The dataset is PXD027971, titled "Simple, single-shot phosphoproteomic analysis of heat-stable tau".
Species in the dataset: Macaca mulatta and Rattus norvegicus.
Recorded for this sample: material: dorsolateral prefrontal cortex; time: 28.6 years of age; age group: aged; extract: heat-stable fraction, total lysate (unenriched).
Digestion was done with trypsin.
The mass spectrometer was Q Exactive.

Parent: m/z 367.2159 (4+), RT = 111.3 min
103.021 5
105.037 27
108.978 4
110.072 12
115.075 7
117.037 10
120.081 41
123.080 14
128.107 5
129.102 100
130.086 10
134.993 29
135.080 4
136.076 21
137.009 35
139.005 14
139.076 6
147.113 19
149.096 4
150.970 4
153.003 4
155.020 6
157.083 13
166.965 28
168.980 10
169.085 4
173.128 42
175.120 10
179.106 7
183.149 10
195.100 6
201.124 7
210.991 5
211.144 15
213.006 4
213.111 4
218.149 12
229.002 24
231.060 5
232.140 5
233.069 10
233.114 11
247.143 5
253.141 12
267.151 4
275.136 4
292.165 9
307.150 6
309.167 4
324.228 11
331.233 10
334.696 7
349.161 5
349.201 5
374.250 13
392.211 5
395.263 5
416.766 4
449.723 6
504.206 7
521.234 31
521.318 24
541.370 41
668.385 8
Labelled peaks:
* 147.11 = y1
* 218.15 = y2
* 331.23 = y3
* 541.37 = y5
* 416.77 = y7²⁺
* 292.17 = b2
* 521.23 = b4
* 309.17 = b7³⁺
* 129.10 = y1-H2O
* 130.09 = y1-NH3
* 201.12 = y2-NH3
* 275.14 = b2-NH3
* 504.21 = b4-NH3
* 324.23 = internal PLL
* 395.26 = internal PLLA
* 136.08 = imm. Y
Candidate: KYNDIYKPLLAK 0.99
Modified residues: none
Theoretical neutral mass: 1464.8341 Da
Precursor error: +0.3 ppm
Matched intensity: 35%
Bonds covered: 7 of 11
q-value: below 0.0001
Measured neutral mass: 1464.834 Da